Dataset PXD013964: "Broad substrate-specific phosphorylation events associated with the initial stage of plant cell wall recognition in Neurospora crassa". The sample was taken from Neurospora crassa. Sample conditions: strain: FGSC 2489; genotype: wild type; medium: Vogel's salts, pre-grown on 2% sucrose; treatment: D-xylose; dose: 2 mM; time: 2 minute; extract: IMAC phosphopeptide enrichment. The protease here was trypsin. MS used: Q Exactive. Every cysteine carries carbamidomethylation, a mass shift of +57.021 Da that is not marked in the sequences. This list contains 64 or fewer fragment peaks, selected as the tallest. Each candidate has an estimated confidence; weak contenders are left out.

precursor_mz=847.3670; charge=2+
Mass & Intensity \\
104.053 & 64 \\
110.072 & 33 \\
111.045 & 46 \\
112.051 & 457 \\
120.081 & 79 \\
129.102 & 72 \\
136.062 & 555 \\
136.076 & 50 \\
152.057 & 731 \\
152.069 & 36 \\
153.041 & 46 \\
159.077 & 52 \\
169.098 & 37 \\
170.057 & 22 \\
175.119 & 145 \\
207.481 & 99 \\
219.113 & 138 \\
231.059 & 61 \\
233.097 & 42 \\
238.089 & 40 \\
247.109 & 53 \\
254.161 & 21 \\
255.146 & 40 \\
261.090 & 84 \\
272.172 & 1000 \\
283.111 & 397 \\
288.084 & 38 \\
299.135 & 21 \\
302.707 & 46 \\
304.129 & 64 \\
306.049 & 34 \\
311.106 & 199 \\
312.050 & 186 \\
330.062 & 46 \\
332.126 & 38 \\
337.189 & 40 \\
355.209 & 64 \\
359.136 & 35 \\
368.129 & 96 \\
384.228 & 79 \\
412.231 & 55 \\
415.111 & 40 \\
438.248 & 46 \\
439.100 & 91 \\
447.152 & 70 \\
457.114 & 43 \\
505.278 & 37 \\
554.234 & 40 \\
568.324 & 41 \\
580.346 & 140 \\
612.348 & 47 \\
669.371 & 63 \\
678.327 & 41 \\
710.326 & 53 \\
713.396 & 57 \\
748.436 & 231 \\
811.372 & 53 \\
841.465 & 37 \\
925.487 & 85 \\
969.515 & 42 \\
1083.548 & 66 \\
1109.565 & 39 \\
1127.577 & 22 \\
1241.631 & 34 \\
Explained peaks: imm(M) at 104.053, imm(Y) at 136.076, y1 at 175.119, b2-CH4SO at 247.109, y2-H2O at 254.161, y2-NH3 at 255.146, y2 at 272.172, a2 at 283.111, b3-CH4SO at 304.129, b2 at 311.106, y3-H3PO4 at 355.209, b3 at 368.129, y4 at 554.234, y6-H3PO4 at 612.348, y6 at 710.326, y7-H3PO4 at 713.396, y7 at 811.372, y10-H3PO4 at 969.515, y12-H3PO4 at 1127.577
Top candidate: M[Oxidation]YGTGTGAQTGVTT[Phospho]PR
Estimated confidence: high
Also possible: none found
Mods: oxidation on M1 and phosphorylation on T14 | Molecular formula: C66H109N20O28PS | Precursor mass error: +0.9 ppm | Explained intensity: 37% | Cleavages seen: 7 of 15 | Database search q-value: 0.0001 | Protein match: Fatty acid synthase subunit beta (cel-2, V5IMJ4) | Taxon: Neurospora crassa